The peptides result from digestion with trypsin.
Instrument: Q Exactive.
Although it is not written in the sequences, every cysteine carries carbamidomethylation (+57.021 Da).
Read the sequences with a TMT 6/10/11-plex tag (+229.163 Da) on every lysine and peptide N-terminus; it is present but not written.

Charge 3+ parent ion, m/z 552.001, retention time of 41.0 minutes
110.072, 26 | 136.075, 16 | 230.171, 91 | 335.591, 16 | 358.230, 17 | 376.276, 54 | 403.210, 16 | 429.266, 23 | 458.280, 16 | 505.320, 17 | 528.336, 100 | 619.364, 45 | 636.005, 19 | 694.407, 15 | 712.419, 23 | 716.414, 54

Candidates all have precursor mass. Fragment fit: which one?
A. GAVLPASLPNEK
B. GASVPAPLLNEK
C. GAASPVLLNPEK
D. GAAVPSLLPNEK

Answer: D
Count the b and y ions that match: 5 for A, 5 for B, 6 for C and 8 for D.

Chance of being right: 99%
Marked peaks:
ion	m/z
tag ion	230.17
b2	358.23
y1	376.28
b3	429.27
y2	505.32
b4	528.34
y3	619.36
b6-18	694.41
b6	712.42
y4	716.41